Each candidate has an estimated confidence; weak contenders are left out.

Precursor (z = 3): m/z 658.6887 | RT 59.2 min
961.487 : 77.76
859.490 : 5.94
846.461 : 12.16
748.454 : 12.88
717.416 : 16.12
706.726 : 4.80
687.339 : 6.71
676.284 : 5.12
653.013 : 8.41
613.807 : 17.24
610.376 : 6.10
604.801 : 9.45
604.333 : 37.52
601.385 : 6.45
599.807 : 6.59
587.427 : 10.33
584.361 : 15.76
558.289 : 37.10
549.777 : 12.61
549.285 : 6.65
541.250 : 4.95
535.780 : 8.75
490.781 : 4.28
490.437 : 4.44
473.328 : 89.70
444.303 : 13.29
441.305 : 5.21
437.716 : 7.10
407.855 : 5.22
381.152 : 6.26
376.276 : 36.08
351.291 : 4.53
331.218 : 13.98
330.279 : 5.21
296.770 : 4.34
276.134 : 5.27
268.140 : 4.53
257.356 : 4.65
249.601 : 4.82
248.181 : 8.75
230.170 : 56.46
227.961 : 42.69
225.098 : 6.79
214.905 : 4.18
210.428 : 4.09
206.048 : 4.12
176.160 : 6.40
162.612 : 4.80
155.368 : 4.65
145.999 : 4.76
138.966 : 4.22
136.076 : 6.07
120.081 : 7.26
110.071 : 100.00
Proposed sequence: [+229.1629]-TIC[+57.0215]IEDHQFQPK[+229.1629] 99%
PTMs: a TMT 6/10/11-plex tag on the N-terminus, carbamidomethylation on C3 and a TMT 6/10/11-plex tag on K12
Calculated mass: 1973.0446 Da
Precursor error: -0.2 ppm
Backbone bonds with an ion: 11 of 11
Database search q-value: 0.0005
Specificity: one end was not made by the enzyme
Matched peaks:
* 110.071 = Imm-H
* 120.081 = Imm-F
* 230.170 = intact tag
* 276.134 = int(QF)
* 331.218 = b1
* 376.276 = y1
* 381.152 = int(DHQ)
* 444.303 = b2
* 473.328 = y2
* 541.250 = int(HQFQ)
* 549.777 = b7^2
* 584.361 = y3-17
* 601.385 = y3
* 604.333 = b3
* 604.801 = b8-18^2
* 613.807 = b8^2
* 653.013 = precursor-17^3
* 687.339 = b9^2
* 717.416 = b4
* 748.454 = y4
* 846.461 = b5
* 859.490 = y5-17
* 961.487 = b6

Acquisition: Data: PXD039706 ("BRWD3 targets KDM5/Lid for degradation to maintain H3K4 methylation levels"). Source organism: Drosophila melanogaster. Recorded for this sample: material: embryos; time: 18-24 h after egg laying; extract: anti-HA immunoprecipitation; mixed conditions: BRWD3-HA IP and Oregon-R control IP, 3 replicates each. Enzyme used for proteolysis: trypsin. Spectra from Orbitrap Fusion, fragmentation method HCD.